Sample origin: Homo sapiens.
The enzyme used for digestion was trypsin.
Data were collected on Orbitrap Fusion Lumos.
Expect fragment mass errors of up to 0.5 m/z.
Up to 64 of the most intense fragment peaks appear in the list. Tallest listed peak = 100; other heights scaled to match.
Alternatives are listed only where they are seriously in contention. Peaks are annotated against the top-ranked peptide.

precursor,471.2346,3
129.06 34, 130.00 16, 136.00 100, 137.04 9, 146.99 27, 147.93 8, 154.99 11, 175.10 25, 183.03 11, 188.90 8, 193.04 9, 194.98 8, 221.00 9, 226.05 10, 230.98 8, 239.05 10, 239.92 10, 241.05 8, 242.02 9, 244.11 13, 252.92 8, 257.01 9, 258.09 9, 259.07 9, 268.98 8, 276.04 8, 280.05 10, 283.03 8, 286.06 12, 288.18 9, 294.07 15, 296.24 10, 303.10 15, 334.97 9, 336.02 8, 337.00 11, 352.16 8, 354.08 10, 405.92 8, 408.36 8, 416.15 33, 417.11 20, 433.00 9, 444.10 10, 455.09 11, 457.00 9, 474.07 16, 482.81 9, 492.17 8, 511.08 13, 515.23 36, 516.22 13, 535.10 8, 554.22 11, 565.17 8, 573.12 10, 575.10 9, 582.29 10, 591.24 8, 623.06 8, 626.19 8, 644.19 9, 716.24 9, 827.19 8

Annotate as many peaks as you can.
y1 175.10, y2-NH3 286.06, y2 303.10, y3 416.15, b4-H2O 474.07, b4 492.17, y4 515.23, y4 iso1 516.22, y5 644.19

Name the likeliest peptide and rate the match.
SKEFM[Oxidation]EEVIQR
Confidence: 99%

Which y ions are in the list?
y1, y2, y3, y4 and y5.

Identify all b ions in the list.
b4.

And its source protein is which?
von Willebrand factor (VWF, P04275), residues 1517 to 1527.

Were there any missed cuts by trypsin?
Cleavage did not occur after K2; the total is 1.